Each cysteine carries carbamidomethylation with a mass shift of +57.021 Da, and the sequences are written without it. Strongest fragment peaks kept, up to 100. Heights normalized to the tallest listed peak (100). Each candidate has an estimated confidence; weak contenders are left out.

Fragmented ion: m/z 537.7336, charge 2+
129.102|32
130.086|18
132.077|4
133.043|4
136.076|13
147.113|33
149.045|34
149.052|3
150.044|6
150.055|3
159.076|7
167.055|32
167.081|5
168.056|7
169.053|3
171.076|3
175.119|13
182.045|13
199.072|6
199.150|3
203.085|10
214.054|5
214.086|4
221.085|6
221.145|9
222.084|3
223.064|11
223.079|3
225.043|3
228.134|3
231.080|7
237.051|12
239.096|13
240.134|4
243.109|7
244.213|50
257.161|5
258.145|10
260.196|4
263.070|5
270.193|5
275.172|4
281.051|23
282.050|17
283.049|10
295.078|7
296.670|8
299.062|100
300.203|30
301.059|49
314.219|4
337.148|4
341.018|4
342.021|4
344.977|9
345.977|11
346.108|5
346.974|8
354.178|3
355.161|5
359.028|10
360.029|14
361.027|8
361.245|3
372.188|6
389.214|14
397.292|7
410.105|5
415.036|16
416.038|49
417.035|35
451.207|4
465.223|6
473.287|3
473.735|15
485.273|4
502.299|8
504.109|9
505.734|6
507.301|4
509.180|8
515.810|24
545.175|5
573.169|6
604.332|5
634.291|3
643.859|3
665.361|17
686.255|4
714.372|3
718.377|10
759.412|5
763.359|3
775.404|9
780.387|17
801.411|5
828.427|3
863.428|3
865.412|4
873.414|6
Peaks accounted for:
| m/z | ion |
|---|---|
| 147.11 | y1 +K |
| 275.17 | y2 +Q |
| 389.21 | y3 +N |
| 502.30 | y4 +I |
| 665.36 | y5 +Y |
| 780.39 | y6 +D |
| 295.08 | b2 +M(ox)M(ox) |
| 410.11 | b3 +D |
| 573.17 | b4 +Y |
| 686.26 | b5 +I |
| 129.10 | y1-H2O |
| 130.09 | y1-NH3 |
| 257.16 | y2-H2O |
| 258.15 | y2-NH3 |
| 372.19 | y3-NH3 |
| 485.27 | y4-NH3 |
| 763.36 | y6-NH3 |
| 863.43 | y7-CH4SO |
| 231.08 | b2-CH4SO |
| 346.11 | b3-CH4SO |
| 545.18 | a4 |
| 505.73 | prec-CH4SO++ |
| 136.08 | immonium Y |
Sequences that fit:
  M(ox)M(ox)DYINQK [99%]
Modified residues: oxidation on M1 and oxidation on M2
Formula: C44H71N11O16S2
Mass error: +0.4 ppm
Matched intensity: 21%
From protein: AIG1 family protein, putative (EHI_180390, C4M288)
Location: 158-165
Order not shown by the fragments: none

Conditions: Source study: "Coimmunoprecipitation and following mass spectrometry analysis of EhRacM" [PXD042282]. The sample derives from Entamoeba histolytica HM-1:IMSS. The sample: strain: HM-1:IMSS; material: trophozoites; genotype: HA-EhRacM overexpression; treatment: DSP crosslinking; medium: BIS medium; extract: anti-HA co-immunoprecipitation eluate. The digestion used trypsin. Spectra from Orbitrap Fusion Lumos.